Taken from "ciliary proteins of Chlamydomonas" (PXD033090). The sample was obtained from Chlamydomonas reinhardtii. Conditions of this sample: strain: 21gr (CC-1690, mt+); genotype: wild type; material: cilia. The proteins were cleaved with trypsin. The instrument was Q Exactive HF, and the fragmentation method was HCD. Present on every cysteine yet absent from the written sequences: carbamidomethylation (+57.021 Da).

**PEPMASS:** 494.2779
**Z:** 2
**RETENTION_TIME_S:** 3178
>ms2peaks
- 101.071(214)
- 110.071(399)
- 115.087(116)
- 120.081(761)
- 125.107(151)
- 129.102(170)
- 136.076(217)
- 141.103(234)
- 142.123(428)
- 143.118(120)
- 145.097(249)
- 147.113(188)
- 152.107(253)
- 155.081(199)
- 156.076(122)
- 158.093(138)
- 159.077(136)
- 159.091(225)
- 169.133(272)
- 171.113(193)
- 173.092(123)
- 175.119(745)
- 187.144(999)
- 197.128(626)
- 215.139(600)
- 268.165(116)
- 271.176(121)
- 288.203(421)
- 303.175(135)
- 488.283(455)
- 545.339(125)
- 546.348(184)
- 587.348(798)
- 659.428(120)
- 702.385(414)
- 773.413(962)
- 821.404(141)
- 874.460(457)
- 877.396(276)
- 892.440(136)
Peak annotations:
| m/z | ion |
|---|---|
| 175.119 | y1+ +R |
| 288.203 | y2+ +L |
| 488.283 | y4+ +AE |
| 587.348 | y5+ +V |
| 702.385 | y6+ +D |
| 773.413 | y7+ +A |
| 874.460 | y8+ +T |
| 215.139 | b2+ +LT |
| 158.093 | y1-NH3+ |
| 271.176 | y2-NH3+ |
| 197.128 | b2-H2O+ |
| 268.165 | b3-H2O+ |
| 187.144 | a2+ |
| 143.118 | internal VA-CO |
| 145.097 | internal TA-CO |
| 155.081 | internal TA-H2O |
| 171.113 | internal VA |
| 173.092 | internal TA |
Best hit: LTADVAELR - very strong, 99%
PTMs: none
Monoisotopic mass: 986.5397 Da
Precursor error: +1.6 ppm
Backbone bonds with an ion: 7 of 8
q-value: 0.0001
Protein match: Uncharacterized protein (CHLRE_11g467580v5, A0A2K3D7D0)
Taxon: Chlamydomonas reinhardtii
Precursor neutral mass: 986.541 Da
Order not fixed by the main ion series: A6-E7